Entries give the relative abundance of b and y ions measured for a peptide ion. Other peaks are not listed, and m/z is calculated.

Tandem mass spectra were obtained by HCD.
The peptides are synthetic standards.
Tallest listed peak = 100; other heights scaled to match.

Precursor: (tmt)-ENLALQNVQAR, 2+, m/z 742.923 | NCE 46
#1 175.119 <53.0> y1
#2 246.156 <12.0> y2
#3 359.213 <44.0> b1
#4 374.215 <8.0> y3
#5 473.256 <75.0> b2
#6 586.340 <74.0> b3
#7 587.326 <15.0> y5
#8 657.377 <100.0> b4
#9 715.385 <6.0> y6
#10 770.461 <31.0> b5
#11 828.469 <5.0> y7
#12 898.520 <11.0> b6
#13 899.506 <11.0> y8
#14 1012.590 <10.0> y9
#15 1126.633 <5.0> y10

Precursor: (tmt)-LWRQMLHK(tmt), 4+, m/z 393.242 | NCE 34
#1 257.171 <34.0> y2 2+
#2 313.713 <2.0> y3 2+
#3 343.221 <17.0> b3 2+
#4 343.254 <11.0> b1
#5 376.276 <100.0> y1
#6 379.233 <2.0> y4 2+
#7 398.897 <3.0> b7 3+
#8 407.250 <44.0> b4 2+
#9 409.904 <1.0> y7 3+
#10 443.263 <2.0> y5 2+
#11 472.771 <57.0> b5 2+
#12 513.335 <27.0> y2
#13 521.313 <1.0> y6 2+
#14 529.313 <51.0> b6 2+
#15 597.842 <2.0> b7 2+
#16 614.353 <3.0> y7 2+
#17 626.419 <2.0> y3
#18 944.534 <3.0> b5

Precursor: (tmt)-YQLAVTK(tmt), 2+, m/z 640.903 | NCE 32
#1 376.276 <62.0> y1
#2 393.234 <99.0> b1
#3 477.323 <88.0> y2
#4 521.292 <100.0> b2
#5 576.392 <64.0> y3
#6 634.376 <69.0> b3
#7 647.429 <94.0> y4
#8 705.413 <79.0> b4
#9 760.513 <56.0> y5
#10 804.482 <72.0> b5
#11 888.572 <69.0> y6
#12 905.529 <20.0> b6

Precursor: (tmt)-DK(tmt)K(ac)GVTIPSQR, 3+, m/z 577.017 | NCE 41
#1 175.119 <100.0> y1
#2 244.135 <5.0> y4 2+
#3 303.178 <11.0> y2
#4 345.197 <50.0> b1
#5 351.731 <12.0> b2 2+
#6 390.210 <9.0> y3
#7 436.784 <24.0> b3 2+
#8 465.295 <59.0> b4 2+
#9 487.262 <76.0> y4
#10 514.829 <59.0> b5 2+
#11 565.353 <93.0> b6 2+
#12 600.346 <14.0> y5
#13 621.895 <21.0> b7 2+
#14 670.421 <2.0> b8 2+
#15 692.927 <23.0> y10 2+
#16 701.394 <21.0> y6
#17 713.937 <2.0> b9 2+
#18 800.462 <7.0> y7
#19 857.484 <19.0> y8
#20 929.582 <5.0> b4
#21 1027.589 <8.0> y9
#22 1129.698 <3.0> b6

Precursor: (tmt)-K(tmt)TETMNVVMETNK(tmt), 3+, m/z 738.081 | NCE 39
#1 294.218 <1.0> b1 2+
#2 344.742 <1.0> b2 2+
#3 376.276 <20.0> y1
#4 409.263 <11.0> b3 2+
#5 459.787 <13.0> b4 2+
#6 490.319 <10.0> y2
#7 525.307 <19.0> b5 2+
#8 582.328 <100.0> b6 2+
#9 587.428 <3.0> b1
#10 591.366 <21.0> y3
#11 631.863 <35.0> b7 2+
#12 681.397 <15.0> b8 2+
#13 720.409 <16.0> y4
#14 746.917 <2.0> b9 2+
#15 811.438 <1.0> b10 2+
#16 817.518 <3.0> b3
#17 851.449 <23.0> y5
#18 918.566 <2.0> b4
#19 950.518 <11.0> y6
#20 1049.607 <3.0> b5
#21 1163.649 <7.0> b6
#22 1262.718 <1.0> b7

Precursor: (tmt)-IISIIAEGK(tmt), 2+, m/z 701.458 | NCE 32
#1 343.254 <100.0> b1
#2 376.276 <13.0> y1
#3 433.297 <69.0> y2
#4 456.338 <68.0> b2
#5 543.370 <52.0> b3
#6 562.340 <37.0> y3
#7 633.377 <74.0> y4
#8 656.454 <61.0> b4
#9 746.461 <86.0> y5
#10 769.539 <53.0> b5
#11 840.576 <29.0> b6
#12 859.545 <27.0> y6
#13 946.577 <84.0> y7
#14 969.618 <37.0> b7
#15 1026.640 <7.0> b8
#16 1059.661 <96.0> y8

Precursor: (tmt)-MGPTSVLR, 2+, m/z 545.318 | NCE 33
#1 175.119 <100.0> y1
#2 288.203 <4.0> y2
#3 361.211 <26.0> b1
#4 387.271 <2.0> y3
#5 418.232 <10.0> b2
#6 474.303 <2.0> y4
#7 515.285 <1.0> b3
#8 575.351 <1.0> y5
#9 616.333 <5.0> b4
#10 672.404 <6.0> y6
#11 703.365 <25.0> b5
#12 729.425 <24.0> y7
#13 802.433 <32.0> b6
#14 915.517 <20.0> b7

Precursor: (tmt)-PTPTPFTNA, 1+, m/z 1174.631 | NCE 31
#1 305.146 <7.0> y3
#2 428.271 <100.0> b2
#3 549.267 <29.0> y5
#4 626.371 <78.0> b4
#5 747.367 <15.0> y7
#6 870.492 <9.0> b6
#7 971.540 <6.0> b7

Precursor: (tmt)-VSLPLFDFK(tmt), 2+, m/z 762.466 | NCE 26
#1 329.239 <44.0> b1
#2 376.276 <11.0> y1
#3 416.271 <21.0> b2
#4 498.292 <5.0> y6 2+
#5 523.344 <100.0> y2
#6 529.355 <93.0> b3
#7 554.834 <2.0> y7 2+
#8 626.407 <2.0> b4
#9 638.371 <10.0> y3
#10 739.492 <11.0> b5
#11 785.440 <9.0> y4
#12 886.560 <7.0> b6
#13 898.524 <3.0> y5
#14 995.576 <90.0> y6
#15 1001.587 <68.0> b7
#16 1108.660 <8.0> y7
#17 1148.655 <5.0> b8
#18 1195.692 <34.0> y8

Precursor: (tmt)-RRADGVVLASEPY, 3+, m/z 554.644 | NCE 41
#1 182.081 <33.0> y1
#2 271.690 <2.0> b2 2+
#3 279.134 <100.0> y2
#4 364.722 <35.0> b4 2+
#5 386.271 <2.0> b1
#6 393.233 <11.0> b5 2+
#7 442.767 <19.0> b6 2+
#8 492.301 <39.0> b7 2+
#9 548.843 <35.0> b8 2+
#10 584.362 <23.0> b9 2+
#11 627.878 <12.0> b10 2+
#12 692.399 <12.0> b11 2+
#13 728.436 <4.0> b4

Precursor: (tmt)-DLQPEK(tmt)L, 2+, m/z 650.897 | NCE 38
#1 345.197 <71.0> b1
#2 358.231 <1.0> y4 2+
#3 458.281 <41.0> b2
#4 489.360 <23.0> y2
#5 585.350 <20.0> b6 2+
#6 586.340 <87.0> b3
#7 618.402 <5.0> y3
#8 683.393 <2.0> b4
#9 715.455 <100.0> y4
#10 812.435 <10.0> b5
#11 843.514 <13.0> y5
#12 956.598 <18.0> y6

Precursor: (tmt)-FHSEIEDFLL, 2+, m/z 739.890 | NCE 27
#1 245.186 <5.0> y2
#2 422.232 <5.0> b5 2+
#3 486.753 <6.0> b6 2+
#4 514.298 <2.0> b2
#5 544.267 <100.0> b7 2+
#6 617.801 <50.0> b8 2+
#7 674.343 <9.0> b9 2+
#8 730.372 <3.0> b4
#9 843.456 <3.0> b5
#10 972.499 <2.0> b6
#11 1087.526 <5.0> b7
#12 1234.594 <4.0> b8